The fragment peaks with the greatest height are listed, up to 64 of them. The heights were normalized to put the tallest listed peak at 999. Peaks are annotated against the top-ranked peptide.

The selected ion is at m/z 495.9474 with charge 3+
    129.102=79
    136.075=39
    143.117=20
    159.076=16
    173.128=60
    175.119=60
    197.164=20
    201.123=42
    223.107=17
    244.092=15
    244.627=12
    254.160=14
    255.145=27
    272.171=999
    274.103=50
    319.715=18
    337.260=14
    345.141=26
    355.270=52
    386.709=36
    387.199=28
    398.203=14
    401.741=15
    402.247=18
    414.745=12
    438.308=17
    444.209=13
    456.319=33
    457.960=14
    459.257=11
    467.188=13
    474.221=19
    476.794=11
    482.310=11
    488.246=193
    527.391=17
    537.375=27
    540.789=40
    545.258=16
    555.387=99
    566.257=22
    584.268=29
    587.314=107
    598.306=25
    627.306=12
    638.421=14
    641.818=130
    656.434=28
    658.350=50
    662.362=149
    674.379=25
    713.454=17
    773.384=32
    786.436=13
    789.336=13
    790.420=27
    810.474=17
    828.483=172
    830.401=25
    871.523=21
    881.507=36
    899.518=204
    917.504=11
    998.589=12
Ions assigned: {"TG internal": 159.076, "TV-CO internal": 173.128, "y1": 175.119, "TV internal": 201.123, "GDA internal": 244.092, "y4++": 244.627, "y2-H2O": 254.160, "y2-NH3": 255.145, "y2": 272.171, "TGD internal": 274.103, "b6-H2O++": 319.715, "b3-H2O": 337.260, "TGDA internal": 345.141, "b3": 355.270, "y3": 387.199, "b8++": 414.745, "b4-H2O": 438.308, "b4": 456.319, "y4": 488.246, "a5": 527.391, "b5-H2O": 537.375, "b5": 555.387, "y5": 587.314, "b6-H2O": 638.421, "b6": 656.434, "y6": 658.350, "b7": 713.454, "y7": 773.384, "b8-H2O": 810.474, "b8": 828.483, "y8": 830.401, "a9": 871.523, "b9-H2O": 881.507, "b9": 899.518, "b10": 998.589}
Call: KIITVTGDAVTDPR
Confidence in the match: 99%
Formula: C64H112N18O22 | Monoisotopic mass: 1484.8199 Da | Intensity explained: 75% | Measured neutral mass: 1484.820 Da | Order not shown by the fragments: K1-I3

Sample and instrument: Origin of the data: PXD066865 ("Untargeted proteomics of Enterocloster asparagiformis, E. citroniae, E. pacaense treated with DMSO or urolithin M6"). Anaerobic cultures treated 4 h with 50 µM urolithin M6 or DMSO; cells pelleted, PBS-washed, sonicated in Tris/NaCl lysis buffer with protease inhibitors; soluble proteins analysed by untargeted LC-MS/MS on an Orbitrap Fusion. Recorded for this sample: material: cell lysate; treatment: vehicle (DMSO); time: 4 h. Enzyme: trypsin. Note that the instrument was Orbitrap Fusion.